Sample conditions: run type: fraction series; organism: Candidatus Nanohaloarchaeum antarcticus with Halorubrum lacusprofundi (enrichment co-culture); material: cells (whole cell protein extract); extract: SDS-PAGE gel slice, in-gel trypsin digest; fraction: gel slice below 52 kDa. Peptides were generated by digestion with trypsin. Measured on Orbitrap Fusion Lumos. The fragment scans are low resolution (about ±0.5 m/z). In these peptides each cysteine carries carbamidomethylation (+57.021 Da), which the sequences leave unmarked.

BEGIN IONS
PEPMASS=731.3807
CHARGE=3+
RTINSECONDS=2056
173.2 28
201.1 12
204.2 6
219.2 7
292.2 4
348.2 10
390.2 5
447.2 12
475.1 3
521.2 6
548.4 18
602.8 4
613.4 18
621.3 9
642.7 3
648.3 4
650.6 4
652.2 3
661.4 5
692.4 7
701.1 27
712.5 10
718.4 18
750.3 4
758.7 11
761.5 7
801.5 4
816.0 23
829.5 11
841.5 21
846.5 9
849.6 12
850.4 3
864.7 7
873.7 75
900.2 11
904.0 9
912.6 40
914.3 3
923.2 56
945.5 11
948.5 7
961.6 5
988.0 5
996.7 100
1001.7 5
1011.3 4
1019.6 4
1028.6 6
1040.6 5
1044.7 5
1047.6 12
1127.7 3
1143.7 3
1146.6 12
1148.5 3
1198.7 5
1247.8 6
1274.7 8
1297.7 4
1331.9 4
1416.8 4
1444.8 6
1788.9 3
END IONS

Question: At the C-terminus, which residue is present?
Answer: Lysine, symbol K.

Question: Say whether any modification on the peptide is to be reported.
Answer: None to report.

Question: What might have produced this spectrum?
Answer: SIFVDDDTRVVVQGITGGEGK
Reliability: firm, 99%

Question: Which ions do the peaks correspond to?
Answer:
m/z 173.2: a2
m/z 201.1: b2
m/z 204.2: y2
m/z 348.2: b3
m/z 390.2: y4
m/z 447.2: y5
m/z 548.4: y6
m/z 650.6: y13^2+
m/z 661.4: y7
m/z 701.1: y14^2+
m/z 718.4: y8
m/z 758.7: y15^2+
m/z 816.0: y16^2+
m/z 829.5: y9-17
m/z 846.5: y9
m/z 873.7: b16^2+ or y17^2+
m/z 923.2: y18^2+
m/z 945.5: y10
m/z 996.7: y19^2+
m/z 1044.7: y11
m/z 1143.7: y12
m/z 1148.5: b10
m/z 1247.8: b11

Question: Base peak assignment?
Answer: The ion y19^2+ gives the peak at m/z 996.7; it corresponds to the last 19 residues (FVDDDTRVVVQGITGGEGK), charge 2+.

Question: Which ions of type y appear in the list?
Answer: y2, y4, y5, y6, y7, y8, y9, y10, y11, y12, y13, y14, y15, y16, y18 and y19.